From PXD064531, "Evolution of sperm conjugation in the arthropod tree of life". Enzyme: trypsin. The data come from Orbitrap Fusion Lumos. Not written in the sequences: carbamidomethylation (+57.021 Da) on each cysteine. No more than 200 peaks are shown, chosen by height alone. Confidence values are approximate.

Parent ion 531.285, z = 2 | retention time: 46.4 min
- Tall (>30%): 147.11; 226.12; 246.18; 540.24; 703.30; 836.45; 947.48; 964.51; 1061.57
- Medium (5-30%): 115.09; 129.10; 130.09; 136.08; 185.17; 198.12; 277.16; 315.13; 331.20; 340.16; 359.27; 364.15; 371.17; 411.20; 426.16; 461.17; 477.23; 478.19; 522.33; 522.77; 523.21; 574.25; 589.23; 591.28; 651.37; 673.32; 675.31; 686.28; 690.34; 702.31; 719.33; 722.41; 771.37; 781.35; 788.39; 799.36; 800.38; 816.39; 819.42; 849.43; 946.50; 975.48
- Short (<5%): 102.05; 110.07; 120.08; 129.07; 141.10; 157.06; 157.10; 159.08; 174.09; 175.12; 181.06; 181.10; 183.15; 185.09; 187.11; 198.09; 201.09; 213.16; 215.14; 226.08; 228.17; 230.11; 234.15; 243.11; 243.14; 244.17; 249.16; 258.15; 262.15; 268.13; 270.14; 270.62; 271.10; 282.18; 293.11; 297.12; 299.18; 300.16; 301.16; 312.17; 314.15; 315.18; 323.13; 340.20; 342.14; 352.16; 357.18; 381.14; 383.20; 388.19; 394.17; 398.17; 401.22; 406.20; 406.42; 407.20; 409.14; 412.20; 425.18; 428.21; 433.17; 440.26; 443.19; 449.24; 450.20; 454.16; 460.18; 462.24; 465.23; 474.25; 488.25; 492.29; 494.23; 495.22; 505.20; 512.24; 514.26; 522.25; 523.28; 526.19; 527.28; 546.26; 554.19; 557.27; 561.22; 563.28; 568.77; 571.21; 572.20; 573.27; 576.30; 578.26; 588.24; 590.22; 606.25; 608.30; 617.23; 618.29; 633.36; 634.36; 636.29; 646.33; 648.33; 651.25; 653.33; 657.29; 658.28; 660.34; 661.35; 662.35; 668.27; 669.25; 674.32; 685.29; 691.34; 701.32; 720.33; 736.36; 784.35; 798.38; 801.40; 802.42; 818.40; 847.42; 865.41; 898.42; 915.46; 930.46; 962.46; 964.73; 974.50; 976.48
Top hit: PQNAEYLVK
Chance of being right: 99%
Elemental formula: C48H76N12O15
Share of listed intensity explained: 65%
Cleavages seen: 8 of 8
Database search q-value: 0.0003
Neutral mass: 1060.555 Da
Order not shown by the fragments: none
Fragment annotation: 102.05 -> imm(E), 129.10 -> y1-H2O, 130.09 -> y1-NH3, 136.08 -> imm(Y), 147.11 -> y1, 185.17 -> int LV-CO, 198.12 -> a2, 201.09 -> int AE, 213.16 -> int LV, 226.12 -> b2, 228.17 -> y2-H2O, 243.11 -> int QN, 246.18 -> y2, 249.16 -> int YL-CO, 277.16 -> int YL, 293.11 -> int EY, 297.12 -> int NAE-H2O, 312.17 -> a3, 314.15 -> int QNA, 315.13 -> int NAE, 323.13 -> b3-NH3, 340.16 -> b3, 359.27 -> y3, 364.15 -> int AEY, 383.20 -> a4, 388.19 -> int EYL-H2O, 394.17 -> b4-NH3, 406.20 -> int EYL, 407.20 -> int EYL 13C, 411.20 -> b4, 443.19 -> int QNAE, 478.19 -> int NAEY, 512.24 -> a5, 522.33 -> y4, 522.77 -> precursor-NH3 2+, 523.21 -> b5-NH3, 540.24 -> b5, 633.36 -> y5-H2O, 651.37 -> y5, 675.31 -> a6, 685.29 -> b6-H2O, 686.28 -> b6-NH3, 703.30 -> b6, 722.41 -> y6, 788.39 -> a7, 798.38 -> b7-H2O, 799.36 -> b7-NH3, 816.39 -> b7, 819.42 -> y7-NH3, 836.45 -> y7, 898.42 -> b8-NH3, 915.46 -> b8, 946.50 -> y8-H2O, 947.48 -> y8-NH3, 964.51 -> y8